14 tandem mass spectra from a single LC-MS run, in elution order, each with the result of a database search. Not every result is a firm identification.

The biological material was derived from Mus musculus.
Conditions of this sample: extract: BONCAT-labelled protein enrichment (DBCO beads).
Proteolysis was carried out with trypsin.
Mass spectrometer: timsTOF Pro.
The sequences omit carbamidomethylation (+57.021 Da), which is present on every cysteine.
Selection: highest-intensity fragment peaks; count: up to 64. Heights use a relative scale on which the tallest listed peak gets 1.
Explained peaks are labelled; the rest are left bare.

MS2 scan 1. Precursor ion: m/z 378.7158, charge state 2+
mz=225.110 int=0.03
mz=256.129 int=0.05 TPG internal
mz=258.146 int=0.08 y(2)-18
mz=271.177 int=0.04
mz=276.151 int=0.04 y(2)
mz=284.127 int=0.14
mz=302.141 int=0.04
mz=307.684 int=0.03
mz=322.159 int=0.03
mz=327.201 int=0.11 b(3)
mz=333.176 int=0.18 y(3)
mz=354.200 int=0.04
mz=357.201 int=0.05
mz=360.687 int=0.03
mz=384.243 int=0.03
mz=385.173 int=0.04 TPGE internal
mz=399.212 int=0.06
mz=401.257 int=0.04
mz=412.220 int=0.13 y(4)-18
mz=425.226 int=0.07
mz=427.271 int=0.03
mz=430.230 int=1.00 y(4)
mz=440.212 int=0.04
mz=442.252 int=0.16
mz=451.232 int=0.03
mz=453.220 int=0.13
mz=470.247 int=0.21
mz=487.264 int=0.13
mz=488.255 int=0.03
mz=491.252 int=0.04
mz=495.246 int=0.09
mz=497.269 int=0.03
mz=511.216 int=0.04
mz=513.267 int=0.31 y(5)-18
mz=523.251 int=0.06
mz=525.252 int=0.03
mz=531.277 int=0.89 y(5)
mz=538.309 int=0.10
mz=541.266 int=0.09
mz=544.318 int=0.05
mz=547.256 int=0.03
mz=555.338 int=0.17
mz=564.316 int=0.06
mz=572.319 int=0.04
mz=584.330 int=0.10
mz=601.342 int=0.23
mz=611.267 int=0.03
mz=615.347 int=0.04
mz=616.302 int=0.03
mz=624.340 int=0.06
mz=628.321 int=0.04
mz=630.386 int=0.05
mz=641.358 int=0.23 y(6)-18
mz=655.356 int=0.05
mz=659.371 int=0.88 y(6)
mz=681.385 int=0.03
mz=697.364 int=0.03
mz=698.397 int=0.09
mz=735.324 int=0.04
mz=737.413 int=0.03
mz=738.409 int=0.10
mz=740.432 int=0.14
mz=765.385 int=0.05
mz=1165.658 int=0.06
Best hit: PKTPGEK (prob. 0.98)
Calculated mass: 755.4178 Da; Protein match: Bifunctional glutamate/proline--tRNA ligase (Eprs1, Q8CGC7); Taxon: Mus musculus; Cleavage: one end was not made by the enzyme

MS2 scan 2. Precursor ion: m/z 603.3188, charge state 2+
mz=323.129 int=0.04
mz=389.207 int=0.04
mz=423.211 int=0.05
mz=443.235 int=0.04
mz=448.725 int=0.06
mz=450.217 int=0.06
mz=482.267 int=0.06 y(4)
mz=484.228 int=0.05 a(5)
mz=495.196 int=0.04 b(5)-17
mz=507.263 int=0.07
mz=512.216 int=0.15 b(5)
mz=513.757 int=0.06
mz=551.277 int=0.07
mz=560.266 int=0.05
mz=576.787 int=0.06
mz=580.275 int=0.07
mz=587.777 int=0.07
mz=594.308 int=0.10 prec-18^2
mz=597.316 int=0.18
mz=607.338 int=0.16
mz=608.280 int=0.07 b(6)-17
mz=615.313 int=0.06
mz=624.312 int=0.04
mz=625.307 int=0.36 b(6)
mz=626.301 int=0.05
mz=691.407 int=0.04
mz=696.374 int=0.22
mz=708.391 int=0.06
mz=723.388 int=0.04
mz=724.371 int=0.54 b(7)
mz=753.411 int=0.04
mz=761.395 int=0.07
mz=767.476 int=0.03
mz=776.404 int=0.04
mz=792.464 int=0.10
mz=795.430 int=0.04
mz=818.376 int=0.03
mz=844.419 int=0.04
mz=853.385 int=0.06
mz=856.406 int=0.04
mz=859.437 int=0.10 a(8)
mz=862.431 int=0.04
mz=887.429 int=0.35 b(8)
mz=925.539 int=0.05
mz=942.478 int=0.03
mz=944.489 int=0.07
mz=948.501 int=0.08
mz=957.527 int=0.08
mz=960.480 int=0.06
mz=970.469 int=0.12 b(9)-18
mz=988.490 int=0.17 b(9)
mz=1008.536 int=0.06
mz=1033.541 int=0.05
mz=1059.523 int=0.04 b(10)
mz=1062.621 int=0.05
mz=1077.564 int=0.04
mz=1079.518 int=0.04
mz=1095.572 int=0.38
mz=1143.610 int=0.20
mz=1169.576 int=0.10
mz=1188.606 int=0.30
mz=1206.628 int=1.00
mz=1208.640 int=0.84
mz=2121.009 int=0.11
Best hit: RD[-18.0106]GSNIVYTAK (prob. 0.50); alternatively RDGS[-18.0106]NIVYTAK (prob. 0.35)
The site of the modification is ambiguous.
Protein match: DnaJ homolog subfamily B member 4 (Dnajb4, Q9D832); Taxon: Mus musculus

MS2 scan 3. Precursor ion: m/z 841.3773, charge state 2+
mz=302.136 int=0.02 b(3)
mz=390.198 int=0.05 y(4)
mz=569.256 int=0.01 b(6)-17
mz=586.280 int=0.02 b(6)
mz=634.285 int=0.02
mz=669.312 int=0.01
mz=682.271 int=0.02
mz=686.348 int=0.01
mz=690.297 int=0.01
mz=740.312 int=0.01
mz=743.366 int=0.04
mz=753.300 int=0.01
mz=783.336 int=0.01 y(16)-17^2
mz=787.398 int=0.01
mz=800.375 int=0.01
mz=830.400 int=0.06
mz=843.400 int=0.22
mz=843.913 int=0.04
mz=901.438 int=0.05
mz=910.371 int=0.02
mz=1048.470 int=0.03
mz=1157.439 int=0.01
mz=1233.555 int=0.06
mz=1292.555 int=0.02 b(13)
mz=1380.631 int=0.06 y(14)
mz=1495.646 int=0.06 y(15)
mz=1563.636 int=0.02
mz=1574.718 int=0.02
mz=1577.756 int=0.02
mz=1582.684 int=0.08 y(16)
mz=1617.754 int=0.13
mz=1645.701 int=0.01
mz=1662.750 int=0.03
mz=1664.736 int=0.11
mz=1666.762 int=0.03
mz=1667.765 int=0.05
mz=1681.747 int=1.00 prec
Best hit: VSDVGQM[+15.9949]ASGMNVDAGK (prob. 0.25); alternatively VSDVGQMASGM[+15.9949]NVDAGK (prob. 0.10)
The site of the modification is ambiguous.

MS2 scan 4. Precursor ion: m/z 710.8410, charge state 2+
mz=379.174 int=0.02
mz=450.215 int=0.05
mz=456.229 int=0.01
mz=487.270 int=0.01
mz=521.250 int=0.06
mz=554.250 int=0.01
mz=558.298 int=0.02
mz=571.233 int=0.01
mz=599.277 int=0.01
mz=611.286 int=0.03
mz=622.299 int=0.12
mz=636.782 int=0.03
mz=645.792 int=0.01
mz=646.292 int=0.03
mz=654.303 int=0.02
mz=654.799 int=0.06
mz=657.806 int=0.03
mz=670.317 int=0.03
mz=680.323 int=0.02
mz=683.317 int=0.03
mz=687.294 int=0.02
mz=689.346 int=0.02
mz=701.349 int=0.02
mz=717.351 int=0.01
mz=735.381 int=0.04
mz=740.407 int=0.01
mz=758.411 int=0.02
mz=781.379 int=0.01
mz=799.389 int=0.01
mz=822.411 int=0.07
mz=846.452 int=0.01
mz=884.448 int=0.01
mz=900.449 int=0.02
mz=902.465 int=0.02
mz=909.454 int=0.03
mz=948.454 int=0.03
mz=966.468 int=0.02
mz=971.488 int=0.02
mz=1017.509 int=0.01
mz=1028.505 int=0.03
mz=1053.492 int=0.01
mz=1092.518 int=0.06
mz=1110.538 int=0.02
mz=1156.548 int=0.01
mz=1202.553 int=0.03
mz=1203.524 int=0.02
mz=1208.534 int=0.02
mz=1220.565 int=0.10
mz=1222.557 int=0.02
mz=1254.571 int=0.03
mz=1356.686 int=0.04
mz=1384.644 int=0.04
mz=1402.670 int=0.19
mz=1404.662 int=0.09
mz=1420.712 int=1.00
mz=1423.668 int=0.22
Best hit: no reliable match

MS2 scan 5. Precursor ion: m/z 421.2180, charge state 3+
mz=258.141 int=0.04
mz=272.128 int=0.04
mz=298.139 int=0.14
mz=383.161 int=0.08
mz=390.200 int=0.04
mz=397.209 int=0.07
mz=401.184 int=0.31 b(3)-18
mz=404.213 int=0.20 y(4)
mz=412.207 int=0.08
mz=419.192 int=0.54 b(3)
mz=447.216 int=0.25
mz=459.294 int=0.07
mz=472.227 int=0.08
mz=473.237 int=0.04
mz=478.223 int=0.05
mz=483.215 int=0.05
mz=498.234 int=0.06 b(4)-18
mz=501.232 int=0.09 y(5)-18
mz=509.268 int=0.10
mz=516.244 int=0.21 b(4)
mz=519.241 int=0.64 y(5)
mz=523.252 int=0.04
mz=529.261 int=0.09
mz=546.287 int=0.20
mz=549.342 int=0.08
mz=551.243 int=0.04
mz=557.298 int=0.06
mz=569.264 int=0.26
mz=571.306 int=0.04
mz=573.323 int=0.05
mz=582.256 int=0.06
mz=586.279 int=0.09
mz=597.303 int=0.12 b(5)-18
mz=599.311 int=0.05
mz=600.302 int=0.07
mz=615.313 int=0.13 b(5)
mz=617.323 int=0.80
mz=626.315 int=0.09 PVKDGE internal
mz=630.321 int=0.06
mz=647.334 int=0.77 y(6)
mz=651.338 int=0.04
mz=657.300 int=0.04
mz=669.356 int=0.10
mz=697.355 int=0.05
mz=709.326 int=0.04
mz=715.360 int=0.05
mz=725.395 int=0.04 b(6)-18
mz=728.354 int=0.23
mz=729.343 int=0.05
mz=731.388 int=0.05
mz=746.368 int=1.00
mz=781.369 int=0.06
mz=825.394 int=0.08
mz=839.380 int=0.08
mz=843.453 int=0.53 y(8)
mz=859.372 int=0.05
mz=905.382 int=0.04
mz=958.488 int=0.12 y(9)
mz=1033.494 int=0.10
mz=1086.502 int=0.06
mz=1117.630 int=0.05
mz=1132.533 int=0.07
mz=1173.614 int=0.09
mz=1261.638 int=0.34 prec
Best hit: [+27.9949]-FKDPVKDGEAK (prob. 0.85)
Calculated mass: 1260.6350 Da; Protein match: V-type proton ATPase catalytic subunit A (Atp6v1a, P50516); Taxon: Mus musculus

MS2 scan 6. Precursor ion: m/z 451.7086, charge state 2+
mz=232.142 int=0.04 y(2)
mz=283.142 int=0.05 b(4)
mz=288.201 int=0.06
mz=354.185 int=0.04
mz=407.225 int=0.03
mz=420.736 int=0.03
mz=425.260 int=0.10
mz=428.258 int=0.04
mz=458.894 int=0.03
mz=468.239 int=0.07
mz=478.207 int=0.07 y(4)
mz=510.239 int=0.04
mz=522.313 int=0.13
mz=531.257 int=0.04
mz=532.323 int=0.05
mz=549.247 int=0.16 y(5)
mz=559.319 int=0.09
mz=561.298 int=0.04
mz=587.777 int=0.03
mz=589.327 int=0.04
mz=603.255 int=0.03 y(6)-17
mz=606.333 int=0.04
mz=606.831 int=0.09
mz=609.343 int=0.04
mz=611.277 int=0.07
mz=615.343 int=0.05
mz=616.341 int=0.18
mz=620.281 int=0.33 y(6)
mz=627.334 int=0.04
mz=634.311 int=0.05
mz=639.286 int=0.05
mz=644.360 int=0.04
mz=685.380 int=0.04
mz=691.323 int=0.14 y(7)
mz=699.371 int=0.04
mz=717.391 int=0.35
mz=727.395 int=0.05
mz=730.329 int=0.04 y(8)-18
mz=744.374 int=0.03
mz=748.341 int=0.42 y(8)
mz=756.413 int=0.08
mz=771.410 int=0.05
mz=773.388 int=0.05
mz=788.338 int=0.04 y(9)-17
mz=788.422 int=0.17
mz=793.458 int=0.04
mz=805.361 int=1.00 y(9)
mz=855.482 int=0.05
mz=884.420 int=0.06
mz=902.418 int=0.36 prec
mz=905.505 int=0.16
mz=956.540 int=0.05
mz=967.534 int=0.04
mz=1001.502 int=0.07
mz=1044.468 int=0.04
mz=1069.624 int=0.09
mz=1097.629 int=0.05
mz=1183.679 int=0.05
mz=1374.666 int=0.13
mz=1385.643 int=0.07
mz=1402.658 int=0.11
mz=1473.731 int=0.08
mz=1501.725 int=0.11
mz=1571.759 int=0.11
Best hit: PGGAAAMDGR (prob. 0.99)
Calculated mass: 901.4076 Da; Protein match: Disks large homolog 3 (Dlg3, P70175); Taxon: Mus musculus; Cleavage: one end was not made by the enzyme

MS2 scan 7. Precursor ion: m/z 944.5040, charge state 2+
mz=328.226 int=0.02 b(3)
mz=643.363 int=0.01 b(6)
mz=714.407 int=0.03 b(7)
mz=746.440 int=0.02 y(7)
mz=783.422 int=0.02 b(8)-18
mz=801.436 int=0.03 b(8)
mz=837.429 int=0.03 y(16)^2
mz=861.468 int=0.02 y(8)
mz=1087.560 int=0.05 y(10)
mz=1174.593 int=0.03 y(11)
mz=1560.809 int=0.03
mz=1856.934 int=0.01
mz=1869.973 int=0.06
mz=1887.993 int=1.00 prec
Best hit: TLIVSEASPEN[+0.9840]GKESVVK (prob. 0.90)
Calculated mass: 1886.9837 Da; Protein match: G-protein coupled receptor-associated sorting protein 1 (Gprasp1, Q5U4C1); Taxon: Mus musculus

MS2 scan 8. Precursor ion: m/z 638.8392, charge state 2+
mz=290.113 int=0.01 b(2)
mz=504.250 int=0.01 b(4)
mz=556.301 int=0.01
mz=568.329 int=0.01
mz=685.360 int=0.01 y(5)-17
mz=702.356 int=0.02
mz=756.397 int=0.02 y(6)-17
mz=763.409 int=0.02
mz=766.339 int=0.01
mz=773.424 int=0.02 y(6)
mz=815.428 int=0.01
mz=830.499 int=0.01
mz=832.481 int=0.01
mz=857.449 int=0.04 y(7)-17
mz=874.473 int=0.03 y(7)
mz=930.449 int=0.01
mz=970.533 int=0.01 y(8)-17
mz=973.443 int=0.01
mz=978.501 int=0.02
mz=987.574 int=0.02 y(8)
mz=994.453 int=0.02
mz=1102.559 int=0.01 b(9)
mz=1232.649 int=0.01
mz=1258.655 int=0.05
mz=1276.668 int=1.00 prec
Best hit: [+27.9949]-NFITAEELRR (prob. 0.35)

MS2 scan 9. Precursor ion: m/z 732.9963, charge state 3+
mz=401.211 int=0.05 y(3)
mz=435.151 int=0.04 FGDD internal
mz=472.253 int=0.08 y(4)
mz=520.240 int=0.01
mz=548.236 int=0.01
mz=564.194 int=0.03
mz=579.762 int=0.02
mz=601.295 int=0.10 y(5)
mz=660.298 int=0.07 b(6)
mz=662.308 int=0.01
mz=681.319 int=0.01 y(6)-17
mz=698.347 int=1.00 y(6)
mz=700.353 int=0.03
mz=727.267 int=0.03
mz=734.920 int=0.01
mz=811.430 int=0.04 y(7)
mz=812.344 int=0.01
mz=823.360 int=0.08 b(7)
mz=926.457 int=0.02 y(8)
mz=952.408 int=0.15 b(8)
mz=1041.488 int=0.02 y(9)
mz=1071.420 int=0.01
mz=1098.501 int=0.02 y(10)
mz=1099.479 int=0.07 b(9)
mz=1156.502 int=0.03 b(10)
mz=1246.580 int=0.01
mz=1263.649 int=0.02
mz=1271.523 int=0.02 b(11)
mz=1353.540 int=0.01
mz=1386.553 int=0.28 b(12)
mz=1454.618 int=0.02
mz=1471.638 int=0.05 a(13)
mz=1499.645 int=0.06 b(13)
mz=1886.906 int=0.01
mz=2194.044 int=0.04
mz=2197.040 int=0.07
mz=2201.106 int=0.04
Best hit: KED[-18.0106]GTFYEFGDDIPEAPER (prob. 0.40); alternatively KEDGT[-18.0106]FYEFGDDIPEAPER (prob. 0.35); alternatively KE[-18.0106]DGTFYEFGDDIPEAPER (prob. 0.15)
The site of the modification is ambiguous.
Protein match: Asparagine--tRNA ligase, cytoplasmic (Nars1, Q8BP47); Taxon: Mus musculus

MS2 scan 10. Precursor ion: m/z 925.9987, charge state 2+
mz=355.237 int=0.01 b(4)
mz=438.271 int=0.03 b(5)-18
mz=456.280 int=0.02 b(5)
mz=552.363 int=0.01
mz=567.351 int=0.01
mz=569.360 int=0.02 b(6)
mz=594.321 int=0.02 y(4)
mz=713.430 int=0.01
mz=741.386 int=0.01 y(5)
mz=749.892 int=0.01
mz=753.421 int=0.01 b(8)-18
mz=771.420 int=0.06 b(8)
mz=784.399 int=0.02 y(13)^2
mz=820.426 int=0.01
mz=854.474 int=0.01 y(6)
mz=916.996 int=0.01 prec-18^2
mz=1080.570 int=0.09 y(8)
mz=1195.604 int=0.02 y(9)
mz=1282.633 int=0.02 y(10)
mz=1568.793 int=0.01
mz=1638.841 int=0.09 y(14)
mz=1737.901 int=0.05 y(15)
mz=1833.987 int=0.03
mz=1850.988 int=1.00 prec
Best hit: IVAATLSDPELFKEW[+3.9949]K (prob. 0.85)
Calculated mass: 1849.9826 Da; Protein match: Aspartate aminotransferase, cytoplasmic (Got1, P05201); Taxon: Mus musculus

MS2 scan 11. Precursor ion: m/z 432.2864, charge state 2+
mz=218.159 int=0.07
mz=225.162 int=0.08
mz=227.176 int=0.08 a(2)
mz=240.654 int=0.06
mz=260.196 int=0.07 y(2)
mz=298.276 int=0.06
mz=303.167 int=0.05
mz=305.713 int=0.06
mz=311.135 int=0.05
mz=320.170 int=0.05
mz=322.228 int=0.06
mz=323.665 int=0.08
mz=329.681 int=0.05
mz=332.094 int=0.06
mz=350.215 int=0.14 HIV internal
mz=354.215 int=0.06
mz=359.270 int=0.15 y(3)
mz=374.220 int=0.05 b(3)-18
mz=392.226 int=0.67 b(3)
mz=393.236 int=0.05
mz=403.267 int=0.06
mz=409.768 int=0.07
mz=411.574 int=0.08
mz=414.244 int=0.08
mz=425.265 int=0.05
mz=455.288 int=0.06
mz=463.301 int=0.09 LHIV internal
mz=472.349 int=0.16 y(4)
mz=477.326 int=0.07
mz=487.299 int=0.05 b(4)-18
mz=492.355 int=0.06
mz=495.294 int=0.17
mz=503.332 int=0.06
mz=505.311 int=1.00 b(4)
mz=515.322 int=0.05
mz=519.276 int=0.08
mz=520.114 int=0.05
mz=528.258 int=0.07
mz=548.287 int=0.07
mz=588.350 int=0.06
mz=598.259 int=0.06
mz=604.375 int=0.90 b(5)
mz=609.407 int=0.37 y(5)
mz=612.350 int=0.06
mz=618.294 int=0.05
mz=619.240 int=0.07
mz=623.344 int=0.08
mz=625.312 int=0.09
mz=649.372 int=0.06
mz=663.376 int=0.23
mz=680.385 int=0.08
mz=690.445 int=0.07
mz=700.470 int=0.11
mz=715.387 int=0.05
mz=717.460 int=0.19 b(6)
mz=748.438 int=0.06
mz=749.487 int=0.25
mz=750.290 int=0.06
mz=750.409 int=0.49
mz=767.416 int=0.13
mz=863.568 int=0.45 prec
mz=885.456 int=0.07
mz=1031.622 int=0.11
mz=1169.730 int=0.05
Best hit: [+27.9949]-ILHIVIK (prob. 0.70)

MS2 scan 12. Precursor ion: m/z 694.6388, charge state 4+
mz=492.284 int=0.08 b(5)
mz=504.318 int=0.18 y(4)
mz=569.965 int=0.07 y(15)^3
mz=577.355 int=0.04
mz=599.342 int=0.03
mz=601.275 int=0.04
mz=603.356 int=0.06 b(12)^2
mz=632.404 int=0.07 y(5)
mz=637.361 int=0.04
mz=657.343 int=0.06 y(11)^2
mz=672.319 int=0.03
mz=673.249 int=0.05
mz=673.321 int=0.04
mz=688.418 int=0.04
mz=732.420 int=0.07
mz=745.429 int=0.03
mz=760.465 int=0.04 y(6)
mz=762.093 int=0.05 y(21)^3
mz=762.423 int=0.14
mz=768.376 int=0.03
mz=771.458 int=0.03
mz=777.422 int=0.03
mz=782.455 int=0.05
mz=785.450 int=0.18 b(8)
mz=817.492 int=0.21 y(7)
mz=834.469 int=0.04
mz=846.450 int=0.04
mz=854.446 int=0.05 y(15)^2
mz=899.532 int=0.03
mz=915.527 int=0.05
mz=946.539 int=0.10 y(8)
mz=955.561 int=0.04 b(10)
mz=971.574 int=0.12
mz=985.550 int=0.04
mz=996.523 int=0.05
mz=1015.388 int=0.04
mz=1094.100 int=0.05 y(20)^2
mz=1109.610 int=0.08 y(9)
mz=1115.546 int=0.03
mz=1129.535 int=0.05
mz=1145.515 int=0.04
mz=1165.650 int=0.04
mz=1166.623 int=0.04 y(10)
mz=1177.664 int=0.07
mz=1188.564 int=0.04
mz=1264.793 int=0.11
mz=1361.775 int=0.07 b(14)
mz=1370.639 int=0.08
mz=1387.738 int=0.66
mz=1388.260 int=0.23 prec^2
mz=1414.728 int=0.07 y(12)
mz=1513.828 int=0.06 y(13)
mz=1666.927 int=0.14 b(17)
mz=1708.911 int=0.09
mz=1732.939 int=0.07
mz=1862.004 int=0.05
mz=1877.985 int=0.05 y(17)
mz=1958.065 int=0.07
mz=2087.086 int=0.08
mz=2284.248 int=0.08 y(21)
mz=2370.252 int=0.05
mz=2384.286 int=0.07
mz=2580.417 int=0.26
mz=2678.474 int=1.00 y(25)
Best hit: PPPLSPPVLGLHGVTFGYEGQKPLFK (prob. 0.99)
Calculated mass: 2774.5160 Da; Protein match: ATP-binding cassette sub-family F member 1 (Abcf1, Q6P542); Taxon: Mus musculus; Cleavage: one end was not made by the enzyme

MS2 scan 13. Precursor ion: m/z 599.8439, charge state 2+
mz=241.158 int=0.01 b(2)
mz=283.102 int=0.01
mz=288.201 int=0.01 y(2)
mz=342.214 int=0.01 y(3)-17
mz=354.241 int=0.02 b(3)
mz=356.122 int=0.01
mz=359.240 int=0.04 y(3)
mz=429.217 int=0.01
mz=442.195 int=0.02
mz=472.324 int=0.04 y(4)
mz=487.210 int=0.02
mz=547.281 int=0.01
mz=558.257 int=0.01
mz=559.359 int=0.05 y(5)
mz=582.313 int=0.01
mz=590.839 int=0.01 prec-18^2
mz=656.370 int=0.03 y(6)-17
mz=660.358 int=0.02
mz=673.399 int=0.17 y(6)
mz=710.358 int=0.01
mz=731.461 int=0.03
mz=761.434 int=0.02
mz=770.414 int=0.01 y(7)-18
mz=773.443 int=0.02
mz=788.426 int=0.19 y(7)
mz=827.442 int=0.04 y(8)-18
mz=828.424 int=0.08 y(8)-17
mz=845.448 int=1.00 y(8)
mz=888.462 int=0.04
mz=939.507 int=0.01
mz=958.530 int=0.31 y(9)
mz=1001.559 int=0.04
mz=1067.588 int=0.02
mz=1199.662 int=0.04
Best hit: [+27.9949]-LVLGDNSLAIR (prob. 0.85)
Calculated mass: 1197.6717 Da; Protein match: Aspartate aminotransferase, cytoplasmic (Got1, P05201); Taxon: Mus musculus

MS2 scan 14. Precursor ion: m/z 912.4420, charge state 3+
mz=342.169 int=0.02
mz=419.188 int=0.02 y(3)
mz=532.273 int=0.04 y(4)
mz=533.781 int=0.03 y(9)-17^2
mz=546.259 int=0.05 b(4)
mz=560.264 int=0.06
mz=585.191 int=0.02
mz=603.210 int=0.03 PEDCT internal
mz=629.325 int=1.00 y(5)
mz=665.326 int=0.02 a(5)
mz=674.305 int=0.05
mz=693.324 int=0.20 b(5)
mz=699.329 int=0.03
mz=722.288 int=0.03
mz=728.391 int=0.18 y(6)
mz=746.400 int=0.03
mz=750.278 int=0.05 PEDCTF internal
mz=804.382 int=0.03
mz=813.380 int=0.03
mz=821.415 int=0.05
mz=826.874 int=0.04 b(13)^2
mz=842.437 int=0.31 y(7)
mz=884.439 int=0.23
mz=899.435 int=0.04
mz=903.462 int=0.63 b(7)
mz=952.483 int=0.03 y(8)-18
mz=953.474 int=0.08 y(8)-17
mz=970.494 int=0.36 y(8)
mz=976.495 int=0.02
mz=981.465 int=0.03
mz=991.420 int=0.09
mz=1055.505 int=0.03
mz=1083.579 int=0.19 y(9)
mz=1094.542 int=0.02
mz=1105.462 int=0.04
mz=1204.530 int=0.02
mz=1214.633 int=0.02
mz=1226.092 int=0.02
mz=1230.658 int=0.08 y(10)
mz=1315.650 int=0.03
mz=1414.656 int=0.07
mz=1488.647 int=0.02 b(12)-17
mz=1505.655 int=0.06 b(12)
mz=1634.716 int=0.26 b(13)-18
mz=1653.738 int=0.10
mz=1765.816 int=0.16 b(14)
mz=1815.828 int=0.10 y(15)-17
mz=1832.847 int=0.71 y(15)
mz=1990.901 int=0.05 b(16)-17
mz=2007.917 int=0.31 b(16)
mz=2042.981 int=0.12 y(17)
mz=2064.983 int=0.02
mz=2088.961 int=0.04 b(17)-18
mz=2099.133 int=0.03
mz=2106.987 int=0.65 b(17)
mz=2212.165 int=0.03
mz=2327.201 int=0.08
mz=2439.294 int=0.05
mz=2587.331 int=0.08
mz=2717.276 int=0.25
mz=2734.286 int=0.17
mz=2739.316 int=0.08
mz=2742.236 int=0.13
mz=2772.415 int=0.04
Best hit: [+27.9949]-EKPYFPIPEDCTFIQNVPLEDR (prob. 0.70)